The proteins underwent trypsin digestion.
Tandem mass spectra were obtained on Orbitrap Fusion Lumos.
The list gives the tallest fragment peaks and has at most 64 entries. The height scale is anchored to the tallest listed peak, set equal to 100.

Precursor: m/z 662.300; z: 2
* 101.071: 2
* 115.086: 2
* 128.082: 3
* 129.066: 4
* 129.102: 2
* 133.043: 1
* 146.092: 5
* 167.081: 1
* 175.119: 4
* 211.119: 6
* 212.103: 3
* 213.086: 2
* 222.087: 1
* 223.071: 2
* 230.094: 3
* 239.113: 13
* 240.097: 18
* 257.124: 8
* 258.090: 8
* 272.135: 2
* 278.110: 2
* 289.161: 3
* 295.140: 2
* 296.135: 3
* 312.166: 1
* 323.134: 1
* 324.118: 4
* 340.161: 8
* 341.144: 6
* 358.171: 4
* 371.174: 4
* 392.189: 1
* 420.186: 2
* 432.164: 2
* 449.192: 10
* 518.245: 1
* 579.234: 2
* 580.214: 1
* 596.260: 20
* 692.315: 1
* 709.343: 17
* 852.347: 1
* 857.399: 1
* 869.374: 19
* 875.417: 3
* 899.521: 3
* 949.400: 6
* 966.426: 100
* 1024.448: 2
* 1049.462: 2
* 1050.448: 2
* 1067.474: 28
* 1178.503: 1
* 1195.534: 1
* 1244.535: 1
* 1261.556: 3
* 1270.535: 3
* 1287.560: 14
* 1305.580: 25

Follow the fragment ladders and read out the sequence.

In neutral form, the 2+ precursor at m/z 662.300 has a mass of 1322.585 Da.

With water plus a proton (19.018) as the starting point, the y ladder from the C-terminus reads:
y1 175.119: +156.101 = R
y2 289.161: +114.042 = N
y3 449.192: +160.031 = C(+57.02)
y4 596.260: +147.068 = F
y5 709.343: +113.083 = L/I
y6 869.374: +160.031 = C(+57.02)
y7 966.426: +97.052 = P
y8 1067.474: +101.048 = T
y9 1195.534: +128.060 = Q
The whole peptide (MH+) lies 128.06 above the last y ion, matching Q

b-ion series, N-terminus onward, starting at 1.007 (a proton):
b2 257.124: +256.117 = tentatively Q + Q
b3 358.171: +101.047 = T

Peptide match QQTPC(cam)LFC(cam)NR; calc. mass 1322.586 Da. Note that the steps do not separate L from I.

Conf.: 99%
Fragment ions:
| m/z | ion |
|---|---|
| 175.119 | y1 +R |
| 289.161 | y2 +N |
| 449.192 | y3 +C(cam) |
| 596.260 | y4 +F |
| 709.343 | y5 +L |
| 869.374 | y6 +C(cam) |
| 966.426 | y7 +P |
| 1067.474 | y8 +T |
| 1195.534 | y9 +Q |
| 257.124 | b2 +QQ |
| 358.171 | b3 +T |
| 272.135 | y2-NH3 |
| 432.164 | y3-NH3 |
| 579.234 | y4-NH3 |
| 692.315 | y5-NH3 |
| 852.347 | y6-NH3 |
| 949.400 | y7-NH3 |
| 1049.462 | y8-H2O |
| 1050.448 | y8-NH3 |
| 1178.503 | y9-NH3 |
| 239.113 | b2-H2O |
| 240.097 | b2-NH3 |
| 340.161 | b3-H2O |
| 341.144 | b3-NH3 |
| 857.399 | b7-H2O |
| 101.071 | a1 |
| 230.094 | int. PC(cam)-CO |
| 258.090 | int. PC(cam) |
| 371.174 | int. PC(cam)L |
| 518.245 | int. PC(cam)LF |
| 133.043 | Imm-C(cam) |